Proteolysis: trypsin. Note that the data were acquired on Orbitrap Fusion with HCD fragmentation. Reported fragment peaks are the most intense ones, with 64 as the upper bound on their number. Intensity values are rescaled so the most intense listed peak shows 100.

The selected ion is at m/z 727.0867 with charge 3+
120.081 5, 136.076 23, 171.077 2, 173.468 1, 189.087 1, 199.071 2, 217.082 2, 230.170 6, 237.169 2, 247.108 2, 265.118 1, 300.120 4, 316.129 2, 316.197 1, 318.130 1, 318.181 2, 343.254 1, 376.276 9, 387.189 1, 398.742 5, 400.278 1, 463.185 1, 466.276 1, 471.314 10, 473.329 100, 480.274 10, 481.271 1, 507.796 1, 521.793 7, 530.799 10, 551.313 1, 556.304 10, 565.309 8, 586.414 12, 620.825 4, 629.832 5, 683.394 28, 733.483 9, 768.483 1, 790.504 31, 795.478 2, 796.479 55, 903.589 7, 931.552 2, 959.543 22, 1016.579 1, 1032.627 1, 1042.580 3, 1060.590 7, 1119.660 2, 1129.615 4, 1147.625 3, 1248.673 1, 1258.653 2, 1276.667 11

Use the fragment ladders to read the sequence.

The precursor ion at m/z 727.0867 carries charge 3+, so its neutral mass is 2178.238 Da.

Reading the y ions from the C-terminus, with water plus a proton (19.018) as the start:
y1 376.276: +357.258 = K(+229.16)
y2 473.329: +97.053 = P
y3 586.414: +113.085 = L/I
y4 733.483: +147.069 = F
y5 790.504: +57.021 = G
y6 903.589: +113.085 = L/I
y7 1032.627: +129.038 = E
y8 1119.660: +87.033 = S
MH+ minus the last y ion: 1059.59 = residues left unassigned

Here is the b series, read from the N-terminus and starting from a proton (1.007):
b1 343.254: +342.247 = L/I with the terminal +229.16
b2 400.278: +57.024 = G
b3 471.314: +71.036 = A
b5 683.394: +212.080 = a mass that would fit D + P
b6 796.479: +113.085 = L/I
b7 959.543: +163.064 = Y
b8 1060.590: +101.047 = T
b9 1147.625: +87.035 = S
b10 1276.667: +129.042 = E

Result: [+229.1629]-LGA<212.080>LYTSELGFLPK[+229.1629], incomplete where a mass is shown. Any L could be I.

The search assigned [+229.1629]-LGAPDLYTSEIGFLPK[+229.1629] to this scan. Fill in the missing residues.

212.080 = PD (calculated 212.080)
Calculated mass 2178.234 Da; observed 2178.238 Da.

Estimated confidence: 99%
Fragment annotation: 120.081 (immonium F), 136.076 (immonium Y), 171.077 (internal-TS-H2O), 189.087 (internal-TS), 199.071 (internal-SE-H2O), 217.082 (internal-SE), 230.170 (whole tag), 237.169 (y2^2), 247.108 (internal-YT-H2O), 265.118 (internal-YT), 300.120 (internal-TSE-H2O), 318.130 (internal-TSE), 318.181 (internal-IGF), 343.254 (b1), 376.276 (y1), 387.189 (internal-SEIG), 400.278 (b2), 471.314 (b3), 473.329 (y2), 586.414 (y3), 683.394 (b5), 733.483 (y4), 768.483 (a6), 790.504 (y5), 796.479 (b6), 903.589 (y6), 931.552 (a7), 959.543 (b7), 1032.627 (y7), 1042.580 (b8-H2O), 1060.590 (b8), 1119.660 (y8), 1129.615 (b9-H2O), 1147.625 (b9), 1248.673 (a10), 1258.653 (b10-H2O), 1276.667 (b10)